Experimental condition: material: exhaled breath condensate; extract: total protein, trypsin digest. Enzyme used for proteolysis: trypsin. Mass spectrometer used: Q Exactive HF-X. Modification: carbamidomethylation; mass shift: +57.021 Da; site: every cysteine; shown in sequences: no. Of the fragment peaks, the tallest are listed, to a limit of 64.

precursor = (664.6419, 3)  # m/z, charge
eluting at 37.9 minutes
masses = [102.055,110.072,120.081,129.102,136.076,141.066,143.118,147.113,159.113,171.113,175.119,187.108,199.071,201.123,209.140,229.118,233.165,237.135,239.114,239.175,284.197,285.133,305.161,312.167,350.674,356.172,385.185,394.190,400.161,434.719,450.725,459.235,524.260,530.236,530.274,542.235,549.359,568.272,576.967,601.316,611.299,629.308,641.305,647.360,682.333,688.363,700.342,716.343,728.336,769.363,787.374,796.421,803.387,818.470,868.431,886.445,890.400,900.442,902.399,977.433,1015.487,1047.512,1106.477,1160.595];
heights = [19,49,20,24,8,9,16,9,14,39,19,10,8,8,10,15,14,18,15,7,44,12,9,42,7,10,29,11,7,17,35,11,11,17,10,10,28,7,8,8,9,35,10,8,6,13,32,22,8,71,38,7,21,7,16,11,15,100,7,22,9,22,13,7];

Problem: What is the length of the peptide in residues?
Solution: Peptide length = 20 residues.

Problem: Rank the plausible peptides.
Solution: HTFSGVASVESSSGEAFHVG
P(correct): 99%

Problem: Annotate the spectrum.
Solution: 102.06 E immonium, 110.07 H immonium, 120.08 F immonium, 143.12 int. VA-CO, 159.11 int. SV-CO, 171.11 int. VA, 187.11 int. SV, 201.12 int. VE-CO, 209.14 int. HV-CO, 229.12 int. VE, 237.14 int. HV, 239.11 b2, 285.13 int. FH, 312.17 y3, 350.67 b7++, 356.17 int. AFH, 385.19 b8-H2O++, 394.19 b8++, 434.72 b9-H2O++, 459.24 y4, 530.24 b5, 530.27 y5, 611.30 b6-H2O, 629.31 b6, 641.31 y6-H2O, 682.33 b7-H2O, 700.34 b7, 716.34 y7, 769.36 b8-H2O, 787.37 b8, 868.43 b9-H2O, 886.45 b9, 890.40 y9, 977.43 y10, 1015.49 b10, 1106.48 y11

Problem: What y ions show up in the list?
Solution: y3, y4, y5, y7, y9, y10 and y11.